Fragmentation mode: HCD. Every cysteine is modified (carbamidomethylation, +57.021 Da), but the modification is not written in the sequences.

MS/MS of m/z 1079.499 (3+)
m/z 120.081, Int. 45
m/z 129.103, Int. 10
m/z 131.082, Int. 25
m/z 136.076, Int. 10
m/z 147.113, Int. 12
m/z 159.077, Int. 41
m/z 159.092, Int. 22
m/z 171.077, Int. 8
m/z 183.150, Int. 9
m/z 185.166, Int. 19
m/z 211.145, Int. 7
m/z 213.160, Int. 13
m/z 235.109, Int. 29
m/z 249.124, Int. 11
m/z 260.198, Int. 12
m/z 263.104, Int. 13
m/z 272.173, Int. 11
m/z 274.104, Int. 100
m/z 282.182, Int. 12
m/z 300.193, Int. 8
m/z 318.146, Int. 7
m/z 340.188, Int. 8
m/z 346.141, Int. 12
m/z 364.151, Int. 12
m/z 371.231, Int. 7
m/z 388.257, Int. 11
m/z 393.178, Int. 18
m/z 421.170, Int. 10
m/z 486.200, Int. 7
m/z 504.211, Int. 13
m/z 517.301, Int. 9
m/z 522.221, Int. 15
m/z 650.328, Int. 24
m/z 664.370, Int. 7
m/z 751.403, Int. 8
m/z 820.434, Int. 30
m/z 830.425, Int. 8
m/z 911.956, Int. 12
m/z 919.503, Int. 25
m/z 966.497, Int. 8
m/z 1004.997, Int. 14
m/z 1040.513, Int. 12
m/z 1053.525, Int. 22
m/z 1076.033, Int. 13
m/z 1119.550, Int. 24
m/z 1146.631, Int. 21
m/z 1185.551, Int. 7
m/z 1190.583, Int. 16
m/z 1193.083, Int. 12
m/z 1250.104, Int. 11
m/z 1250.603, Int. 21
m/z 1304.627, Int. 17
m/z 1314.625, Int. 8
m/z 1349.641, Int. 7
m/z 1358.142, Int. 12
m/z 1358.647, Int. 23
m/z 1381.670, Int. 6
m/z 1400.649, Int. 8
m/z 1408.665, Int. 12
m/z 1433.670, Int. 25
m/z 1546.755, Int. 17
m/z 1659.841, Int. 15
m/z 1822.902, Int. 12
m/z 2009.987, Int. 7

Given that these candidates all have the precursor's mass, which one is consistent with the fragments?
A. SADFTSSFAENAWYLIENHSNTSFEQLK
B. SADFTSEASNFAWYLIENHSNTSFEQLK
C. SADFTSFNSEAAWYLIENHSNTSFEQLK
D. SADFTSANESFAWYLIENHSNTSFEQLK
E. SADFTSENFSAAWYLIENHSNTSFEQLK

Choice E, SADFTSENFSAAWYLIENHSNTSFEQLK.

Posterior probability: 0.99
Peak labels: b3 = 274.104 | imm F = 120.081 | b2 = 159.077 | FS internal = 235.109 | y12 = 1433.670 | a2 = 131.082 | y19++ = 1119.550 | y23++ M+1 = 1358.647 | imm W = 159.092 | y9 = 1053.525 | y21++ M+1 = 1250.603 | a4 = 393.178 | y11 = 1304.627 | y13 = 1546.755 | y10 = 1190.583 | y14 = 1659.841 | b5 = 522.221 | y16++ = 1004.997 | b5-H2O = 504.211 | y18++ = 1076.033 | DF internal = 263.104 | y15 = 1822.902 | y2 = 260.198 | DFT internal = 364.151 | y17++ = 1040.513 | y24++ = 1408.665 | y20++ = 1193.083 | DFT-H2O internal = 346.141 | y23++ = 1358.142 | y1 = 147.113 | y15++ = 911.956 | y21++ = 1250.104 | y3 = 388.257 | FT internal = 249.124 | b4 = 421.170 | imm Y = 136.076 | y1-H2O = 129.103 | y4 = 517.301 | y6 = 751.403 | y8 = 966.497 | y22++ = 1314.625 | y14++ = 830.425 | y5 = 664.370 | y23-NH3++ = 1349.641 | y3-NH3 = 371.231